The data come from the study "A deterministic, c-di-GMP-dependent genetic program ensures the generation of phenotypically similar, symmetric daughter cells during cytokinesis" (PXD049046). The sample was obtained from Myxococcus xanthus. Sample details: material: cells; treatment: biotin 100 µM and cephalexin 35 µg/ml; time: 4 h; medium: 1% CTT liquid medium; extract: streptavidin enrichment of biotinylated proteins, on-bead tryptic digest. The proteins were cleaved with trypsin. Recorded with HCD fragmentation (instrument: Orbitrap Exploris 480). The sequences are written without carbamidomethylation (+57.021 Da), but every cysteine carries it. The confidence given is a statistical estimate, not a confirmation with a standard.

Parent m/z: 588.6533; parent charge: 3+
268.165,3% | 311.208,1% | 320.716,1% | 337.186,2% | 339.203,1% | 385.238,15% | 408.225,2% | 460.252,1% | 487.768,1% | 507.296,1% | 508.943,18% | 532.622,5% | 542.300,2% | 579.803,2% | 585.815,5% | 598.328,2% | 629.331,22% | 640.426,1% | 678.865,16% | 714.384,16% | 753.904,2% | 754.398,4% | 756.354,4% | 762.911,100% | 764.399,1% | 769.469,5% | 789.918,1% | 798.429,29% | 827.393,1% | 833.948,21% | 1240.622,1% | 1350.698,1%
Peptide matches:
- PAAPAVSSGAADERVPLR | secure, 99%
Mods: none
Elemental formula: C75H126N24O25
Monoisotopic mass: 1762.9326 Da
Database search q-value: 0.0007
Fragment assignments:
268.165,3% internal-PAV | 311.208,1% ? | 320.716,1% y5++ | 337.186,2% b4 | 339.203,1% internal-APAV | 385.238,15% y6++ | 408.225,2% b5 | 460.252,1% ? | 487.768,1% ? | 507.296,1% b6 | 508.943,18% y15+++ | 532.622,5% y16+++ | 542.300,2% y10++ | 579.803,2% ? | 585.815,5% y11++ | 598.328,2% ? | 629.331,22% y12++ | 640.426,1% y5 | 678.865,16% y13++ | 714.384,16% y14++ | 753.904,2% y15-H2O++ | 754.398,4% y15-NH3++ | 756.354,4% ? | 762.911,100% y15++ | 764.399,1% ? | 769.469,5% y6 | 789.918,1% y16-NH3++ | 798.429,29% y16++ | 827.393,1% ? | 833.948,21% y17++ | 1240.622,1% y12-NH3 | 1350.698,1% ?